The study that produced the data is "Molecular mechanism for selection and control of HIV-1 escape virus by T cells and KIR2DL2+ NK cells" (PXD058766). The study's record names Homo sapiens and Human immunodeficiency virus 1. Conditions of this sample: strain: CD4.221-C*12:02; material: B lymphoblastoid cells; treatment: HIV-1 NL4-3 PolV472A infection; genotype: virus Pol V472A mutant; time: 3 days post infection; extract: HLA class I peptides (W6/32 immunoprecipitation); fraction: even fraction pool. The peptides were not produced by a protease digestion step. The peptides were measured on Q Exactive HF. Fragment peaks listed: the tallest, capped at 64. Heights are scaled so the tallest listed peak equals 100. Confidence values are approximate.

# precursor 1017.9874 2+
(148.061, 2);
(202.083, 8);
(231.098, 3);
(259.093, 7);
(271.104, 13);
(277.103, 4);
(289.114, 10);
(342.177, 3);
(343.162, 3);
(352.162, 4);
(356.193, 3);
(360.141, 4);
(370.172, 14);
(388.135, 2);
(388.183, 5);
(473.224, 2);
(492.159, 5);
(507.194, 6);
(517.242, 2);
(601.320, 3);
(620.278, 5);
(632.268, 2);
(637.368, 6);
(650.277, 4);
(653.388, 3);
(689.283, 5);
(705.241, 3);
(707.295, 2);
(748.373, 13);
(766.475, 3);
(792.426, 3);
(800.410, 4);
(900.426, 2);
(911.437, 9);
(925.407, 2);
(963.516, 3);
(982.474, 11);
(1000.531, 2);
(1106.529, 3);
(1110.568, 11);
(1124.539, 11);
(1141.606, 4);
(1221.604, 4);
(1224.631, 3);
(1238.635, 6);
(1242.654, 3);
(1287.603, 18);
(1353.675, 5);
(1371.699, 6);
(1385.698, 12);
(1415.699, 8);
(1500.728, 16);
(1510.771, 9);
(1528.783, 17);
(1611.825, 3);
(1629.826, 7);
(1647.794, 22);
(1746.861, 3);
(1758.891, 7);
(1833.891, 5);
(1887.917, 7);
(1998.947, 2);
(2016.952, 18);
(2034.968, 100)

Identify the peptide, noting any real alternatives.
SNSVFDFQKAYKLTEEE
Confidence: very strong, 99%

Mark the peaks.
2034.968 -> p+, 1647.794 -> y13+, 1287.603 -> b11+, 1528.783 -> b13+, 1500.728 -> y12+, 370.172 -> b4-H2O+, 748.373 -> y6+, 271.104 -> b3-H2O+, 1385.698 -> y11+, 1124.539 -> b10+, 982.474 -> y8+, 1110.568 -> y9+, 289.114 -> b3+, 911.437 -> y7+, 1510.771 -> b13-H2O+, 202.083 -> b2+, 1415.699 -> b12+, 1887.917 -> b16+, 1629.826 -> b14+, 259.093 -> y2-H2O+, 1238.635 -> y10+, 507.194 -> y4+, 1833.891 -> y15+, 388.183 -> b4+, 620.278 -> y5+, 1221.604 -> y10-NH3+, 277.103 -> y2+, 650.277 -> b6+, 360.141 -> int(TEE), 1746.861 -> y14+, 1106.529 -> b10-H2O+, 231.098 -> int(TE), 1611.825 -> b14-H2O+, 148.061 -> y1+, 473.224 -> int(LTEE), 388.135 -> y3-H2O+, 517.242 -> b5-H2O+, 632.268 -> b6-H2O+, 925.407 -> b8+

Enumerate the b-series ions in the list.
b2, b3, b4, b6, b8, b10, b11, b12, b13, b14 and b16.

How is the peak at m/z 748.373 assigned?
m/z 748.373 = y6+; the last 6 residues (KLTEEE), charge 1+.

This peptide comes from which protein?
Deoxyribonuclease gamma (DNASE1L3, Q13609, Homo sapiens), residues 251 to 267.

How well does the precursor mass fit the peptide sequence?
Theoretical m/z 1017.9864; mass error +1.0 ppm.